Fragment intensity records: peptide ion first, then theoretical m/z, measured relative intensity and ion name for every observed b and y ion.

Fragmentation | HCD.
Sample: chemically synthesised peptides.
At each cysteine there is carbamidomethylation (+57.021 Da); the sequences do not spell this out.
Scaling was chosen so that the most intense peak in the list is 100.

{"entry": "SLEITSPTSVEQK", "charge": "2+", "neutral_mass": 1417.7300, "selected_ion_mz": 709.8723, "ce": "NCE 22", "peakList": [[976.49, 100, "y9+"], [788.41, 71, "y7+"], [330.17, 68, "b3+"], [875.45, 65, "y8+"], [1089.58, 32, "y10+"], [201.12, 29, "b2+"], [443.25, 28, "b4+"], [544.30, 23, "b5+"], [609.81, 21, "y11++"], [1218.62, 15, "y11+"], [404.21, 12, "y3+"], [631.33, 12, "b6+"], [545.29, 8, "y10++"], [275.17, 5, "y2+"], [147.11, 4, "y1+"], [590.31, 4, "y5+"], [394.71, 3, "y7++"], [503.28, 3, "y4+"], [691.36, 3, "y6+"], [488.75, 2, "y9++"], [1015.53, 2, "b10+"], [1144.57, 2, "b11+"], [1272.63, 2, "b12+"]]}

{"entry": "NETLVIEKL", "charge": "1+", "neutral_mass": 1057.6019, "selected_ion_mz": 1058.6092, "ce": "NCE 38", "peakList": [[244.09, 100, "b2+"], [345.14, 58, "b3+"], [260.20, 27, "y2+"], [458.22, 25, "b4+"], [557.29, 12, "b5+"], [389.24, 10, "y3+"]]}

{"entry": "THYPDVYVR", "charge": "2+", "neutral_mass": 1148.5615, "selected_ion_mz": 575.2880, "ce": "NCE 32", "peakList": [[748.40, 100, "y6+"], [239.11, 95, "b2+"], [911.46, 74, "y7+"], [402.18, 40, "b3+"], [536.32, 22, "y4+"], [175.12, 9, "y1+"], [524.76, 9, "y8++"], [651.35, 5, "y5+"], [437.25, 3, "y3+"], [274.19, 2, "y2+"], [456.23, 2, "y7++"], [374.70, 1, "y6++"]]}

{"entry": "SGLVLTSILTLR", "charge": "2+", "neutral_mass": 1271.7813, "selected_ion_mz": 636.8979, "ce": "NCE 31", "peakList": [[916.58, 100, "y8+"], [803.50, 91, "y7+"], [258.14, 75, "b3+"], [702.45, 35, "y6+"], [1015.65, 29, "y9+"], [357.21, 25, "b4+"], [502.33, 13, "y4+"], [615.42, 11, "y5+"], [389.25, 10, "y3+"], [470.30, 6, "b5+"], [175.12, 5, "y1+"], [288.20, 3, "y2+"], [145.06, 2, "b2+"], [571.34, 2, "b6+"]]}